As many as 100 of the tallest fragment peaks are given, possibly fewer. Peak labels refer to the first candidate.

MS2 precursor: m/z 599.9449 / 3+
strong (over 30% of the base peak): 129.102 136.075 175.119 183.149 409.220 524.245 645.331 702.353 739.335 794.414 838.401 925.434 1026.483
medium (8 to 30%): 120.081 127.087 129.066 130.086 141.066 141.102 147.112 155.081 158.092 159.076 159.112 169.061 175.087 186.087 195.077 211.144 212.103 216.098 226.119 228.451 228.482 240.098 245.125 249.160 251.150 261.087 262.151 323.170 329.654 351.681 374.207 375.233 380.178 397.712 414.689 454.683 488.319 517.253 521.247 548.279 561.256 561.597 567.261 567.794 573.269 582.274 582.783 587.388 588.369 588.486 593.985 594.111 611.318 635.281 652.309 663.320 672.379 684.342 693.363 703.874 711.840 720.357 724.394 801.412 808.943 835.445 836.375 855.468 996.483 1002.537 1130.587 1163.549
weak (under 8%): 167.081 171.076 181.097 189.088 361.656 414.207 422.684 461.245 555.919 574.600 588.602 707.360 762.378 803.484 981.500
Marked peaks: 175.119 y1 +R | 262.151 y2 +S | 409.220 y3 +F | 524.245 y4 +D | 652.309 y5 +Q | 739.335 y6 +S | 838.401 y7 +V | 925.434 y8 +S | 1026.483 y9 +T | 1163.549 y10 +H | 582.274 y10++ | 720.357 y12++ +YI | 212.103 b2 +NP | 635.281 b5 +M[Oxidation]YI | 158.092 y1-NH3 | 245.125 y2-NH3 | 361.656 y6-NH3++ | 573.269 y10-H2O++ | 711.840 y12-NH3++ | 195.077 b2-NH3 | 521.247 b9-H2O++ | 120.081 Imm-F | 136.075 Imm-Y
Best hit: NPM[Oxidation]YIHTSVSQDFSR
ID confidence: secure, 99%
Modifications: oxidation on M3
Formula: C77H116N22O26S
Error: -1.3 ppm
Matched intensity: 36%
Cleavages seen: 12 of 14
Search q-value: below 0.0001
Residues the ladder does not order: N1-P2, Y4-I5

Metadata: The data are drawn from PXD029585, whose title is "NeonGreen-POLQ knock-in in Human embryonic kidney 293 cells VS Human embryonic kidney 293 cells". The sample was sourced from Homo sapiens. The sample: strain: HEK-293T; material: nuclear extract; extract: mNeonGreen-Trap immunoprecipitation. The proteins underwent trypsin digestion. Instrument used: Orbitrap Exploris 480. Fragmentation used: HCD.